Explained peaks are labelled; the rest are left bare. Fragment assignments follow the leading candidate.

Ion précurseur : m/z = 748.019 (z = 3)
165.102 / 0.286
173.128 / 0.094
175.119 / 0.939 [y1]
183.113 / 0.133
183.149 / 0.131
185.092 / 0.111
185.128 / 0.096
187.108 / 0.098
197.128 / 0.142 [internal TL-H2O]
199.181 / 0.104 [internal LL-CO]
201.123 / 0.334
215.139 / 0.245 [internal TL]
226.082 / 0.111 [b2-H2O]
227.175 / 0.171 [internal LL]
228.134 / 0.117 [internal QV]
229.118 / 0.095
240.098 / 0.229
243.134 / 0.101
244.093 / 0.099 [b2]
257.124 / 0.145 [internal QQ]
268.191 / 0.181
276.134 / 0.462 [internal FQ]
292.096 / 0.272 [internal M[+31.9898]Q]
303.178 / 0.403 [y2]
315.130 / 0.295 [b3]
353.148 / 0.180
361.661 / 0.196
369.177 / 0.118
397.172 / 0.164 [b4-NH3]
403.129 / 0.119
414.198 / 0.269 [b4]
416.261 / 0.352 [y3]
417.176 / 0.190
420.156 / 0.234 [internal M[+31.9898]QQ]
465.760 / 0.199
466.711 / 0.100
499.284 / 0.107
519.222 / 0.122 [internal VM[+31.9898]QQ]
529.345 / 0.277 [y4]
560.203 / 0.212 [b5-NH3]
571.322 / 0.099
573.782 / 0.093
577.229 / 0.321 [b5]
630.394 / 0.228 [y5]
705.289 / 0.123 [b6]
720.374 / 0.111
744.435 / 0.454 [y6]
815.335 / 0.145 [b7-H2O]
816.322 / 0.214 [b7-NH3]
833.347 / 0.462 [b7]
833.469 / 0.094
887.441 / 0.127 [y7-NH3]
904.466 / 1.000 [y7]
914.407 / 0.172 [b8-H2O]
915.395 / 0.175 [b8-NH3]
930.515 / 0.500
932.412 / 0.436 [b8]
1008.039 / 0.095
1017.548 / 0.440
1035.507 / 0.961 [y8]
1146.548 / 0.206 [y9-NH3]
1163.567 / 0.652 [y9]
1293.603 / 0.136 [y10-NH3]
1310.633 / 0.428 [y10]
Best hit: QDAVM[+31.9898]QQVFQMC[+57.0215]NTLLQR
P(correct): 90%
Calculated mass: 2241.0340 Da
Bonds covered: 16 of 17
From protein: Serine-protein kinase ATM (ATM, Q13315)
Protein positions: 2724-2741
Protein's organism: Homo sapiens
Order taken from the database: Q1-D2

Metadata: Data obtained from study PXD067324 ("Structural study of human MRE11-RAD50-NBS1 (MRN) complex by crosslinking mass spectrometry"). This sample is of Homo sapiens origin. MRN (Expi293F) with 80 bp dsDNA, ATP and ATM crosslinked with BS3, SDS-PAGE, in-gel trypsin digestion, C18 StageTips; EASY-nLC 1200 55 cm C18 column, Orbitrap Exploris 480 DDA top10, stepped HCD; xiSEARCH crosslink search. The sample: material: purified recombinant MRN complex with ATM and DNA; strain: Expi293F (expression host); treatment: BS3 crosslinking with 80 bp dsDNA, ATP and ATM; extract: in-gel trypsin digest. Digest: trypsin. Which instrument? Orbitrap Exploris 480. Fragment m/z values are singly charged equivalents where a charge could be assigned, and as recorded otherwise.